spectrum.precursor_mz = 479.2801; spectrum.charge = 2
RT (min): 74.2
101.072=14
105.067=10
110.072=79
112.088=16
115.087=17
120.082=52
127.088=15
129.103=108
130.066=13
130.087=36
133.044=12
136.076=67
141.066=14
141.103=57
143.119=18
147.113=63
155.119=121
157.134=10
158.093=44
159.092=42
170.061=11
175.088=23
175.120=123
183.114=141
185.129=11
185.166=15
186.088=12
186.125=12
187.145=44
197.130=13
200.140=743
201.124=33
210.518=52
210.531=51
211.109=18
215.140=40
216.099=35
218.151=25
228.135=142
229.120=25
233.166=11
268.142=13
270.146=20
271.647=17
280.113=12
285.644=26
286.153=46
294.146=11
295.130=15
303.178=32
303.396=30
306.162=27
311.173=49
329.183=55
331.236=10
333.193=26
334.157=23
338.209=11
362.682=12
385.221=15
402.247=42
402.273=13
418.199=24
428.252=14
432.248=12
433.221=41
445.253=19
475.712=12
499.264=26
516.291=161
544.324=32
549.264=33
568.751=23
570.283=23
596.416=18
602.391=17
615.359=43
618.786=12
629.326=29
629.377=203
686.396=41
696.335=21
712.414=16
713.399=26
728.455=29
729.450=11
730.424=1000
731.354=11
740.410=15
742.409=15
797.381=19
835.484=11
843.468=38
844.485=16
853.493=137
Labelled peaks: 730.424 -> y6, 200.140 -> a2, 629.377 -> y5, 516.291 -> y4, 228.135 -> b2, 175.120 -> y1, 329.183 -> b3, 311.173 -> b3-H2O, 286.153 -> y2-NH3, 187.145 -> int(IT-CO), 158.093 -> y1-NH3, 402.247 -> y3, 215.140 -> int(IT), 303.178 -> y2, 713.399 -> y6-NH3, 499.264 -> y4-NH3, 211.109 -> b2-NH3, 712.414 -> y6-H2O, 112.088 -> imm. R-NH3, 385.221 -> y3-NH3, 101.072 -> imm. Q, 428.252 -> int(TLNV), 197.130 -> int(IT-H2O)
Candidate: NITLNVQR
Posterior probability: 99%
Other possibilities: none close
PTMs: none; Chemical formula: C40H72N14O13; Precursor mass error: +5.5 ppm; Backbone bonds with an ion: 6 of 7; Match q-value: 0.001; Residues the ladder does not order: N1-I2

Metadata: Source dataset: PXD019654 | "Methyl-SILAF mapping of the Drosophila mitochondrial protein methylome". Sampled organism(s): Drosophila melanogaster. Digestion enzyme: trypsin. The spectra were recorded with HCD fragmentation.